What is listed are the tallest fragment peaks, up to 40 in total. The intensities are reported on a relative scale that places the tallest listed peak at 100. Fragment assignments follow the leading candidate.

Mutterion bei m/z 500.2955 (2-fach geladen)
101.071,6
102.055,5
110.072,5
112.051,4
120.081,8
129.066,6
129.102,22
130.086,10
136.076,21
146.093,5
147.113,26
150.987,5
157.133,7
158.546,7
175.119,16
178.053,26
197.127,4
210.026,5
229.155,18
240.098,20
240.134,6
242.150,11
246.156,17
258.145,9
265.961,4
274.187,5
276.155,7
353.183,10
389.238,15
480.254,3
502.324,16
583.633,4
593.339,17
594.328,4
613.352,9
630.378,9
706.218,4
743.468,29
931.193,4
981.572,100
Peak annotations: y1 +K = 147.11, y2 +E = 276.16, y3 +L = 389.24, y4 +L = 502.32, y5 +Q = 630.38, y6 +L = 743.47, y1-18 = 129.10, y1-17 = 130.09, y2-18 = 258.15, y5-17 = 613.35, b2-17 = 240.10, b3-17 = 353.18, b4-18 = 480.25, b5-18 = 593.34, b5-17 = 594.33, a1 = 101.07, imm E = 102.06
ID: QQLQLLEK
Match probability: 99%
Modified residues: none | Error: +0.4 ppm | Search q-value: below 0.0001 | Protein match: Clamp-binding protein CrfC (crfC, P0DM85) | Location: 22-29 | Organism: Escherichia coli | Precursor neutral mass: 998.576 Da

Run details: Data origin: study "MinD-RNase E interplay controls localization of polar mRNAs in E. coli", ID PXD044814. Sample organism: Escherichia coli. Experimental condition: strain: chi1488 (minicell-producing); material: minicells (cell poles); extract: anti-GFP pull-down of MS2-GFP-bound RNA, on-bead tryptic digest. The peptides come from proteins digested with trypsin. Instrument = Q Exactive Plus. Multiply charged fragments may be listed at their singly charged m/z, since the data were charge-deconvoluted.